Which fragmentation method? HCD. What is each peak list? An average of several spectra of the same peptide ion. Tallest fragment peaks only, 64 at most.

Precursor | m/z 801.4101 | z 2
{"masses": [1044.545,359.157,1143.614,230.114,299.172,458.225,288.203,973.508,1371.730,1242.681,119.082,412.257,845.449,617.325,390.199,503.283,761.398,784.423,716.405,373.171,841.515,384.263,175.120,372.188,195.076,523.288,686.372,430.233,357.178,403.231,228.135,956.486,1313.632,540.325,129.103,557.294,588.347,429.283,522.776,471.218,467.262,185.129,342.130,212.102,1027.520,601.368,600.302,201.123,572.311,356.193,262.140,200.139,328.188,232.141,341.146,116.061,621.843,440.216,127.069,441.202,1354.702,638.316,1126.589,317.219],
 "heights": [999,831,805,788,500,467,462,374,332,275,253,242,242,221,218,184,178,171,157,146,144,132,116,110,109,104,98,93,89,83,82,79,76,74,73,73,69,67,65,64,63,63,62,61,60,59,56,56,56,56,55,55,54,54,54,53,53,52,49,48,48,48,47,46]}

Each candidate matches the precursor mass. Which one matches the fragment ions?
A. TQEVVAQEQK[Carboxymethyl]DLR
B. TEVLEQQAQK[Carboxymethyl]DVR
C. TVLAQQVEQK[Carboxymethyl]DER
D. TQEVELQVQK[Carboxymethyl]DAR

Best fit: A
Tally of matched b and y ions: 8 for A, 5 for B, 2 for C and 4 for D.

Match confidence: very likely
Assigned peaks: 175.120 y1, 288.203 y2, 403.231 y3, 230.114 b2, 359.157 b3, 458.225 b4, 557.294 b5, 600.302 b10++, 956.486 y7-H2O, 1027.520 y8-H2O, 1126.589 y9-H2O, 1354.702 y11-H2O, 212.102 b2-H2O, 341.146 b3-H2O, 342.130 b3-NH3, 440.216 b4-H2O, 441.202 b4-NH3, 430.233 a4, 299.172 internal-VAQ, 328.188 internal-EVV, 357.178 internal-QEV